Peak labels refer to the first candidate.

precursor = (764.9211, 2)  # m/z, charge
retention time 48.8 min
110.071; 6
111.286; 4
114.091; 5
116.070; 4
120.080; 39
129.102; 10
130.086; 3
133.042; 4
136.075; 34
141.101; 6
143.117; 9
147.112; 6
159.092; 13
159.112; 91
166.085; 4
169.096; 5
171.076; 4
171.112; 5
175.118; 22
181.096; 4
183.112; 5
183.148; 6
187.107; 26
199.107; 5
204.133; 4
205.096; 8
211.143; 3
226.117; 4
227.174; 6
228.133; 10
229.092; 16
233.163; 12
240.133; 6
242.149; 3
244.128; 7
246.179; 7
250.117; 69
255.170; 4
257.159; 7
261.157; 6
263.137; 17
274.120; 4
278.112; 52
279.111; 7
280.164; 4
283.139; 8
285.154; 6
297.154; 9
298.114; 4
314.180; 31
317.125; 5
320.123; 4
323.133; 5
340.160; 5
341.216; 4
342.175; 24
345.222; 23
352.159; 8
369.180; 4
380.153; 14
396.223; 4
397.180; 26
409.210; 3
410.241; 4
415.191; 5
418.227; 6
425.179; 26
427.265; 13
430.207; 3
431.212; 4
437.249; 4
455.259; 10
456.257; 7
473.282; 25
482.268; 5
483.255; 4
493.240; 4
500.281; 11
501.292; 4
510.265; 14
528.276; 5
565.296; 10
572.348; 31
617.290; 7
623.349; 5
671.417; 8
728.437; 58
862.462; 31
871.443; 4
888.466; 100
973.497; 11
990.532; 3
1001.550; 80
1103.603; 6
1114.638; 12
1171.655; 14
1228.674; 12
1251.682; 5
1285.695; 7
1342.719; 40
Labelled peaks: 175.118 y1, 345.222 y3, 473.282 y4, 572.348 y5, 671.417 y6, 728.437 y7, 888.466 y8, 1001.550 y9, 1114.638 y10, 1171.655 y11, 1228.674 y12, 1285.695 y13, 1342.719 y14, 187.107 b2, 244.128 b3, 415.191 b6, 528.276 b7, 456.257 y4-NH3, 871.443 y8-NH3, 169.096 b2-H2O, 226.117 b3-H2O, 283.139 b4-H2O, 340.160 b5-H2O, 397.180 b6-H2O, 510.265 b7-H2O, 623.349 b8-H2O, 159.112 a2, 500.281 a7, 143.117 GL-CO internal, 171.112 GL internal, 227.174 LL internal, 228.133 VQ internal, 229.092 GGGG internal, 274.120 LC[+57.0215] internal, 285.154 VQG internal, 317.125 C[+57.0215]GV internal, 341.216 GGLL internal, 430.207 LC[+57.0215]GV internal, 133.042 immonium C(cam)
Proposed sequence: SVGGGGLLC[+57.0215]GVVQGLR (90%)
Mods: carbamidomethylation on C9
Calculated monoisotopic mass: 1527.8191 Da
Precursor error: +5.6 ppm
Bond coverage: 13 of 15
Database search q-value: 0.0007
Termini: one end was not made by the enzyme
Order not fixed by the main ion series: S1-V2, G14-L15

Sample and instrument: Sample details: material: liver. Digest: trypsin. Frag. method: HCD.